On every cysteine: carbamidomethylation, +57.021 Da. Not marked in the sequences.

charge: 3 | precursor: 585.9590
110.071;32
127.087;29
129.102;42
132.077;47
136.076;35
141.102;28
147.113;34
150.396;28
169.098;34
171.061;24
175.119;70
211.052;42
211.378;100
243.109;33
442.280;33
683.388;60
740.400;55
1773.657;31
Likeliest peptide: NQADAATTATAGPGSPAVR
Match probability: 0.90
Next best: none
Mods: none
Elemental formula: C71H118N24O28
Monoisotopic mass: 1754.8547 Da
Precursor error: +0.2 ppm
Matched intensity: 33%
Species: Cupriavidus necator
Observed mass: 1754.855 Da
Explained peaks:
175.12	y1
243.11	b2
442.28	y4
683.39	y7
740.40	y8

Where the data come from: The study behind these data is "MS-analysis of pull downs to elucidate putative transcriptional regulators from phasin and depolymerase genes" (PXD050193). Sample source (organism): Cupriavidus necator H16. Sample conditions: strain: Re2058/pCB113 (derived from H16); material: promoter pull-down eluate from crude protein extract; medium: mineral salts medium with canola oil and urea; treatment: promoter DNA pull-down. Protease used: trypsin. Spectra from Q Exactive HF. Multiply charged fragments may be listed at their singly charged m/z, since the data were charge-deconvoluted.